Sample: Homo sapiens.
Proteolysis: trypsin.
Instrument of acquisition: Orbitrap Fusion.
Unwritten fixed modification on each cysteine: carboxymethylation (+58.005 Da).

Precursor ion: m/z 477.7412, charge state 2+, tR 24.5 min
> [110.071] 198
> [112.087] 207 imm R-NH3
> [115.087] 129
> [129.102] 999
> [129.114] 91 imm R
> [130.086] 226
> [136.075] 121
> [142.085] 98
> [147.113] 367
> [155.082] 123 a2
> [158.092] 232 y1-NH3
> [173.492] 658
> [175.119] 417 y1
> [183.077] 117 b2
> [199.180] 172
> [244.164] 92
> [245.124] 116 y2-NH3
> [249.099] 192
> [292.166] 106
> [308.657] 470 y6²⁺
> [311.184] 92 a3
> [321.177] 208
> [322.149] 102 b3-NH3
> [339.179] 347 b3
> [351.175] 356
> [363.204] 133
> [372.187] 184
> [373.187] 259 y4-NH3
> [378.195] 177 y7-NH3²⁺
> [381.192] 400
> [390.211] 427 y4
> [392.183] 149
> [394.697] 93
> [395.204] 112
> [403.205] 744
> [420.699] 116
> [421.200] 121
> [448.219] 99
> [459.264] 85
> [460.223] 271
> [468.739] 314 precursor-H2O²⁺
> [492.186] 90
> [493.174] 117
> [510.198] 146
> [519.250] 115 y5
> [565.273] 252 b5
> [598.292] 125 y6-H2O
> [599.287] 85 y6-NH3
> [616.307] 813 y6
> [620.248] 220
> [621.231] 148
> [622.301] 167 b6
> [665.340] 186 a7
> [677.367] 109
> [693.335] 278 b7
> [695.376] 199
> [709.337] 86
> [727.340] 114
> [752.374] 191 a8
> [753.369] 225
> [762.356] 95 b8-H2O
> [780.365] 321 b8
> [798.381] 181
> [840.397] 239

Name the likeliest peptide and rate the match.
[Gln->pyro-Glu]-QARPEGASR (99%)

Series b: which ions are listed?
b2, b3, b5, b6, b7 and b8.

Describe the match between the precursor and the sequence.
Against the calculated m/z of 477.7412, the error is 0.0 ppm.